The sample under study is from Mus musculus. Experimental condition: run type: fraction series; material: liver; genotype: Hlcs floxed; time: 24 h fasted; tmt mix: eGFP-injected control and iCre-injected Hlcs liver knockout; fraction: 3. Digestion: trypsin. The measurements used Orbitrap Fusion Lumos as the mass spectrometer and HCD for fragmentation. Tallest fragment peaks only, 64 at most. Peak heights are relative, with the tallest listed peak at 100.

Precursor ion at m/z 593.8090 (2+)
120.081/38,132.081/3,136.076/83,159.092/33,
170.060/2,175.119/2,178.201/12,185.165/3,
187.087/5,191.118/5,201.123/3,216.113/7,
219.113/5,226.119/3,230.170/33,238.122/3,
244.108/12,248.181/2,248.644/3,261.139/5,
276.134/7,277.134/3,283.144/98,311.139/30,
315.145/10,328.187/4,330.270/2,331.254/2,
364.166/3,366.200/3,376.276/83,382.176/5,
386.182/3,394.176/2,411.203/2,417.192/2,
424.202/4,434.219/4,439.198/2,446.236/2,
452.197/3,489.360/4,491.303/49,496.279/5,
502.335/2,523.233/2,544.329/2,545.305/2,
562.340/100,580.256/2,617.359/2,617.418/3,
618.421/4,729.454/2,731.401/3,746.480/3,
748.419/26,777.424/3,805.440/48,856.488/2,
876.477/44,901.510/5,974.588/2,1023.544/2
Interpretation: YFAGWADK[TMT6plex] (prob. 99%)
Chemical formula: C55[13C]4H80N11[15N]O14; Monoisotopic mass: 1185.6021 Da; Explained intensity: 86%; Bonds covered: 7 of 7; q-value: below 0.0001; Residues the ladder does not order: none
Peak assignments:
| m/z | ion |
|---|---|
| 376.276 | y1 |
| 491.303 | y2 |
| 562.340 | y3 |
| 748.419 | y4 |
| 805.440 | y5 |
| 876.477 | y6 |
| 1023.544 | y7 |
| 311.139 | b2 |
| 382.176 | b3 |
| 439.198 | b4 |
| 544.329 | y3-18 |
| 366.200 | y4-17^2+ |
| 364.166 | b3-18 |
| 283.144 | a2 |
| 411.203 | a4 |
| 191.118 | internal-FA-28 |
| 216.113 | internal-GW-28 |
| 219.113 | internal-FA |
| 244.108 | internal-GW |
| 276.134 | internal-FAG |
| 315.145 | internal-AGW |
| 386.182 | internal-AGWA |
| 120.081 | imm. F |
| 136.076 | imm. Y |
| 159.092 | imm. W |
| 230.170 | tag ion |